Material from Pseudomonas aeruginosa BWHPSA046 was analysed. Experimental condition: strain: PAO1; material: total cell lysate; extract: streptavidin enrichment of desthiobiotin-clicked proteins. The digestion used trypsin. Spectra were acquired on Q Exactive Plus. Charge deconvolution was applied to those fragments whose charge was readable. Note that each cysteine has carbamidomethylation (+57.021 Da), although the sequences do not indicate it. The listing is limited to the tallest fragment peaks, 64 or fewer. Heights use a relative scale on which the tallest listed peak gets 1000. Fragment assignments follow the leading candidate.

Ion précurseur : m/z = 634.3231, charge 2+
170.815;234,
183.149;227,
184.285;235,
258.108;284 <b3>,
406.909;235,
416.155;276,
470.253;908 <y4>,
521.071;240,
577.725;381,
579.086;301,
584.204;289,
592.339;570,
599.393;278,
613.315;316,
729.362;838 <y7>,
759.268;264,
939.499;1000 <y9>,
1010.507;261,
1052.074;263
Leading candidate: EAGAPLSATSHAR, probability 90%
Mods: none
Elemental formula: C52H86N18O19
Calculated monoisotopic mass: 1266.6317 Da
Intensity explained: 41%
Neutral mass: 1266.632 Da
Stretches of unproven order: E1-G3, P5-L6, S7-T9, S10-R13